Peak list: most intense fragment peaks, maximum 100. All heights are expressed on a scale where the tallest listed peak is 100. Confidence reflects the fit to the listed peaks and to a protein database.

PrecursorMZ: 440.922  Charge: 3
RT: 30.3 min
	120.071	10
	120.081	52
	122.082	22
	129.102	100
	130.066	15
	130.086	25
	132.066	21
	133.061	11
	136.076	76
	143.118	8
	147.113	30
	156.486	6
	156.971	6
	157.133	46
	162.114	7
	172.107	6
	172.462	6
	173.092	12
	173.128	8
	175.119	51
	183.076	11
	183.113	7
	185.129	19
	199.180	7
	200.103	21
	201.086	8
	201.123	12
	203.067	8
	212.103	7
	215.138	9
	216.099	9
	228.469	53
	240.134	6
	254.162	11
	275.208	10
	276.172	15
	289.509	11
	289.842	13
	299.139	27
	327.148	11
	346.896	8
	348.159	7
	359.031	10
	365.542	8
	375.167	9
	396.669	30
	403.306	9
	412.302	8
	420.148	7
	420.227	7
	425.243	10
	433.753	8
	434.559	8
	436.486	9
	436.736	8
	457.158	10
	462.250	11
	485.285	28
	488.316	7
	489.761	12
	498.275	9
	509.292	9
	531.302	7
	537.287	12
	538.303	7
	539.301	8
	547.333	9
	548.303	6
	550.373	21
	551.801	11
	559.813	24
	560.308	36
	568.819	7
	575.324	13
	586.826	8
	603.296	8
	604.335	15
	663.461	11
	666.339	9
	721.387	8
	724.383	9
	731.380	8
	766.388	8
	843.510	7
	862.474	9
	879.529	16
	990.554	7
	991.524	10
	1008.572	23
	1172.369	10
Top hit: LAQETDIFKKK, 99%
Elemental formula: C60H101N15O18 | Calculated mass: 1319.7449 Da | Backbone bonds with an ion: 9 of 10 | Organism: Homo sapiens | Measured neutral mass: 1319.744 Da | Order not fixed by the main ion series: T5-D6
Identified fragments: 120.081 (immonium F) | 129.102 (y1-H2O) | 130.086 (y1-NH3) | 147.113 (y1) | 157.133 (a2) | 185.129 (b2) | 275.208 (y2) | 403.306 (y3) | 550.373 (y4) | 559.813 (y9-H2O++) | 560.308 (y9-NH3++) | 568.819 (y9++) | 604.335 (y10++) | 663.461 (y5) | 879.529 (y7) | 990.554 (y8-H2O) | 1008.572 (y8)

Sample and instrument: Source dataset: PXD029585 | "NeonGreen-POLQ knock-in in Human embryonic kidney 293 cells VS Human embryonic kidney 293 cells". Sampled organism(s): Homo sapiens. Recorded for this sample: strain: HEK-293T; material: nuclear extract; extract: mNeonGreen-Trap immunoprecipitation. Cleavage enzyme: trypsin. Data were collected with HCD fragmentation on Orbitrap Exploris 480.